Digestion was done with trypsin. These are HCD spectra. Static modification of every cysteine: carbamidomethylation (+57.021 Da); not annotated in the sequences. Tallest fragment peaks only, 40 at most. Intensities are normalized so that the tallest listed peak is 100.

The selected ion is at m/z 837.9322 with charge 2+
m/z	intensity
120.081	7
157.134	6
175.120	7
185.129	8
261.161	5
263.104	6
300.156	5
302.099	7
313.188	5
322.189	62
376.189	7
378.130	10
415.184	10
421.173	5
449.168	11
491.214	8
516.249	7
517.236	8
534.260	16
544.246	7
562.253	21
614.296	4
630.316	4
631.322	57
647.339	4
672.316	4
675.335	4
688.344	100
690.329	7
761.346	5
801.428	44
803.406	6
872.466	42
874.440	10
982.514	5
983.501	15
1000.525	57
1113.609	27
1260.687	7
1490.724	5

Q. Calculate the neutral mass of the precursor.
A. 1673.850 Da [(m/z − 1.00728) × 2].

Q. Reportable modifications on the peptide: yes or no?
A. Yes, namely deamidation on N4.

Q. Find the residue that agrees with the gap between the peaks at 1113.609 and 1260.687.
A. Difference 147.078, in line with phenylalanine (F) (residue mass 147.068).

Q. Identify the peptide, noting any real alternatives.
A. LADN(deam)FIQALGPPDFR - 99%

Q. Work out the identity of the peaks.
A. y(1) at 175.12; y(2) at 322.19; y(5) at 631.32; y(6) at 688.34; y(7) at 801.43; y(8) at 872.47; y(9) at 1000.53; y(10) at 1113.61; y(11) at 1260.69; y(13) at 1490.72; b(2) at 185.13; b(3) at 300.16; b(4) at 415.18; b(5) at 562.25; b(6) at 675.34; b(8) at 874.44; y(5)-17 at 614.30; y(9)-18 at 982.51; y(9)-17 at 983.50; b(5)-18 at 544.25; a(2) at 157.13; a(5) at 534.26; a(6) at 647.34; int(FI) at 261.16; int(N(deam)F) at 263.10; int(ADN(deam)) at 302.10; int(IQA) at 313.19; int(N(deam)FI) at 376.19; int(DN(deam)F) at 378.13; int(ADN(deam)F) at 449.17; int(DN(deam)FI) at 491.21; imm(F) at 120.08

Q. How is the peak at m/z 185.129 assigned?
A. It is b(2) at m/z 185.129: the first 2 residues (LA), charge 1+.

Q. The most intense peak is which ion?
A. That's y(6) at m/z 688.344, in other words the last 6 residues (GPPDFR), charge 1+.